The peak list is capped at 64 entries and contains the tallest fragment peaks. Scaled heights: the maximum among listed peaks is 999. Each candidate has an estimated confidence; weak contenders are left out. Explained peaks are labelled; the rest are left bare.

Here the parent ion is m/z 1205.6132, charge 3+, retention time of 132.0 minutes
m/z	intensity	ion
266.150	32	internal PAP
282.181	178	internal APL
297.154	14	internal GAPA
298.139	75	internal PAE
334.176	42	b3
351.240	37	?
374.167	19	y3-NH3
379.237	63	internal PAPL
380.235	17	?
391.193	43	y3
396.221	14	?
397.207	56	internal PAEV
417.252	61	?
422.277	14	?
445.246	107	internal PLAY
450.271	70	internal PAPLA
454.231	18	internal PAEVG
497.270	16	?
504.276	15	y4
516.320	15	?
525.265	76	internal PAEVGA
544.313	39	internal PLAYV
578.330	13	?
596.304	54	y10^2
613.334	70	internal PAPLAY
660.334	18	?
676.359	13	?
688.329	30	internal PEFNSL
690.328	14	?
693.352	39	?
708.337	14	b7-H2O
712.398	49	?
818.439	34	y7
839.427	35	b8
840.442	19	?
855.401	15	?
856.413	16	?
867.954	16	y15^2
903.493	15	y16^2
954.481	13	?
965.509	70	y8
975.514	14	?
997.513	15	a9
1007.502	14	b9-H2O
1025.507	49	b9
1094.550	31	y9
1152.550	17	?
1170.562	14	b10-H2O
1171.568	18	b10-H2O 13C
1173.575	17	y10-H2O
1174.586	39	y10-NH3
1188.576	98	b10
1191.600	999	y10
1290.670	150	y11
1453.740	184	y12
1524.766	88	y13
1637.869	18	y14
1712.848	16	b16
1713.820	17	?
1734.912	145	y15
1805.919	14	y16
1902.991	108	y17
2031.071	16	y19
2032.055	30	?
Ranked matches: {"YAVFSTGLWYPAEVGAPAPLAYVPEFNSLLTDR": 0.99}
Monoisotopic mass: 3613.8133 Da
Precursor error: +1.2 ppm
Measured neutral mass: 3613.818 Da
Stretches of unproven order: Y1-V3, F4-L8, P11-V14, G15-A16, N27-L29, T31-R33

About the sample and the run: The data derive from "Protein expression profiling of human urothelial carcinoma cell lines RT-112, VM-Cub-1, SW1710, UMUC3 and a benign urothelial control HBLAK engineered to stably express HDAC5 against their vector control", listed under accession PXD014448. The specimen is from Homo sapiens. The digest was prepared with trypsin. The fragmentation method was HCD, and the measurements were made on Q Exactive.